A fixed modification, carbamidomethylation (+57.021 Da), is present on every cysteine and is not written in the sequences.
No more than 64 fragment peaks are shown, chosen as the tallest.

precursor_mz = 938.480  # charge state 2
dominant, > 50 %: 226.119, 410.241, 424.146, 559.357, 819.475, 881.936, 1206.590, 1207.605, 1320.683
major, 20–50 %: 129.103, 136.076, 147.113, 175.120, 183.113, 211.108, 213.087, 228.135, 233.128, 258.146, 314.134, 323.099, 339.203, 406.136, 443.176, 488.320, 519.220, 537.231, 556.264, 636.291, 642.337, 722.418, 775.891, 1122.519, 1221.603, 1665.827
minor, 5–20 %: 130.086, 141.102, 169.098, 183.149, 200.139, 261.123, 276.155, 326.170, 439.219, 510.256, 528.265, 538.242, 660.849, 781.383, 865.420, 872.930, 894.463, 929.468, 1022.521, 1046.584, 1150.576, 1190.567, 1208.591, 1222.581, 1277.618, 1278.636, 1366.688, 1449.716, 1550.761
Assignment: LPDTELGQQIRDAYEK (confident, 99%)
Calculated monoisotopic mass: 1874.9374 Da
Bonds covered: 14 of 15
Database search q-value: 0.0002
Taxon: Caenorhabditis elegans
Residues whose order the peaks leave open: R11-D12
Peak annotations: y1-H2O at 129.10, y1-NH3 at 130.09, imm(Y) at 136.08, y1 at 147.11, a2 at 183.15, y2-H2O at 258.15, y2 at 276.16, internal-PDT at 314.13, b3 at 326.17, y3 at 439.22, internal-PDTE at 443.18, y4 at 510.26, a5 at 528.27, b5-H2O at 538.24, b5 at 556.26, y11^2+ at 660.85, y13^2+ at 775.89, y6 at 781.38, b15^2+ at 865.42, y15-H2O^2+ at 872.93, y15^2+ at 881.94, y7 at 894.46, precursor-H2O^2+ at 929.47, y8 at 1022.52, y9 at 1150.58, y10-NH3 at 1190.57, y10 at 1207.61, y11 at 1320.68, b12 at 1366.69, y12 at 1449.72, y13 at 1550.76, y14 at 1665.83

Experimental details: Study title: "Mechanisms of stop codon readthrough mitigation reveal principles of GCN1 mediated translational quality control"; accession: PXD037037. The study's record names Caenorhabditis elegans and Homo sapiens. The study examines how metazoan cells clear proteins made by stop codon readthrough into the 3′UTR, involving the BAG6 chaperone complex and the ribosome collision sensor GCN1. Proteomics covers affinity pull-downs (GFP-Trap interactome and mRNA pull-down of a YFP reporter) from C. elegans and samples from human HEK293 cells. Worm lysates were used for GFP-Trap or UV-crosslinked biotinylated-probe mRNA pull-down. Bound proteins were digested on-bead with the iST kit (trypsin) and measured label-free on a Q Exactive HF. Enzyme: trypsin. Fragmentation: HCD; instrument: Q Exactive HF.